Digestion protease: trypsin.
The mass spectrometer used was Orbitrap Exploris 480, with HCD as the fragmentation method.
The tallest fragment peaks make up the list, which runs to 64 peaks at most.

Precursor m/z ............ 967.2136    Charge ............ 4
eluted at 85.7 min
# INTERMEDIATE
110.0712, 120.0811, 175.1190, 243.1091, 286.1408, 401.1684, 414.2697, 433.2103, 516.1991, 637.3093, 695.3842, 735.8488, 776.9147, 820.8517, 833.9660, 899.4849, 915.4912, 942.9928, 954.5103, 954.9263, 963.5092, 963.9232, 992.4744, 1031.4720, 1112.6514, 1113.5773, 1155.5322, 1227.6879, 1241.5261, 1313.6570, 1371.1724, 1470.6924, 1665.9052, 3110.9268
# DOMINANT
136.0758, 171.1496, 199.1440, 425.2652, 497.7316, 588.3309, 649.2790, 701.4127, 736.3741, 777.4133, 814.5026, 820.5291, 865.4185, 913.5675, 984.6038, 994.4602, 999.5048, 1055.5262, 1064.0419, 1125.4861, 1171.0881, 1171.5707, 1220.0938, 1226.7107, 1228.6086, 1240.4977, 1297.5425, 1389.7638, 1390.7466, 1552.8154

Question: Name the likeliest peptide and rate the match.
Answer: {"NQVHSAVEEMDGLDDVENSMLYYNQAVILYHLR": "99%"}

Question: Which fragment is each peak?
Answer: y1 (175.1190) | y3 (425.2652) | y4 (588.3309) | y5 (701.4127) | y6 (814.5026) | y7 (913.5675) | y8 (984.6038) | y9 (1112.6514) | y10 (1226.7107) | y11 (1389.7638) | y11 2+ (695.3842) | y12 (1552.8154) | y12 2+ (776.9147) | y13 (1665.9052) | y16 2+ (999.5048) | y17 2+ (1064.0419) | y18 2+ (1113.5773) | y19 2+ (1171.0881) | y20 2+ (1228.6086) | y22 2+ (1313.6570) | y23 2+ (1371.1724) | b2 (243.1091) | b6 (637.3093) | b7 (736.3741) | b8 (865.4185) | b8 2+ (433.2103) | b9 (994.4602) | b9 2+ (497.7316) | b10 (1125.4861) | b12 (1297.5425) | b12 2+ (649.2790) | b15 2+ (820.8517) | y17-NH3 2+ (1055.5262) | y20-NH3 2+ (1220.0938) | int(DGL) (286.1408) | int(DGLD) (401.1684) | H immonium (110.0712) | Y immonium (136.0758) | y12 2+ 13C (777.4133)